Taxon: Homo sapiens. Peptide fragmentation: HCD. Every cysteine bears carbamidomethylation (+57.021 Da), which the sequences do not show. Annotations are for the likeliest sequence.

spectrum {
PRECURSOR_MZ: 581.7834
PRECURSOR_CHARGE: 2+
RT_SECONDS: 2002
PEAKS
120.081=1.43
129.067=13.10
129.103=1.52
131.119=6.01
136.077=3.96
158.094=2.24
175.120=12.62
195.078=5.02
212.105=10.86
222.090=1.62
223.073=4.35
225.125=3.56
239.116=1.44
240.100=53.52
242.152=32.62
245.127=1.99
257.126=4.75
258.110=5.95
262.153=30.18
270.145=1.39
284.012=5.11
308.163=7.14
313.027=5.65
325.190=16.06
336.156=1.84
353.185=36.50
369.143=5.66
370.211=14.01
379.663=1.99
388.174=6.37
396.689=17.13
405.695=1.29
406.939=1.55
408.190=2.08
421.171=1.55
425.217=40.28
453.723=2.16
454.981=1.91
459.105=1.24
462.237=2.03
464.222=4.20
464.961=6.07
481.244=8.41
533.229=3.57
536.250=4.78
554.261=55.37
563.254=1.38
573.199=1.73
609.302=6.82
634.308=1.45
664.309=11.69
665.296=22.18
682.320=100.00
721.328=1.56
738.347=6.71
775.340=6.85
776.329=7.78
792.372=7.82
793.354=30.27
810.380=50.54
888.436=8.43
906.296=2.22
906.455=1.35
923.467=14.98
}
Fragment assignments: 136.077 [Imm-Y], 158.094 [y1-NH3], 175.120 [y1], 212.105 [a2], 222.090 [b2-H2O], 223.073 [b2-NH3], 240.100 [b2], 242.152 [internal QL], 245.127 [y2-NH3], 257.126 [internal QQ], 258.110 [internal QE], 262.153 [y2], 325.190 [a3], 336.156 [b3-NH3], 353.185 [b3], 370.211 [internal QLQ], 396.689 [y6-H2O++], 405.695 [y6++], 408.190 [y3-NH3], 425.217 [y3], 453.723 [y7-NH3++], 462.237 [y7++], 464.222 [b4-NH3], 481.244 [b4], 536.250 [y4-H2O], 554.261 [y4], 609.302 [b5], 664.309 [y5-H2O], 665.296 [y5-NH3], 682.320 [y5], 738.347 [b6], 792.372 [y6-H2O], 793.354 [y6-NH3], 810.380 [y6], 923.467 [y7]
Top hit: [Gln->pyro-Glu]-QQLQQEYSR (prob. 99%)
Modified residues: cyclisation to pyroglutamate on the N-terminus
Formula: C49H75N15O18
Intensity explained: 85%
Cleavages seen: 7 of 8
Protein: CDK5 regulatory subunit-associated protein 3 (CDK5RAP3, Q96JB5)
Residues: 137-145
Taxon: Homo sapiens
Measured neutral mass: 1161.552 Da
Order taken from the database: Q1-Q2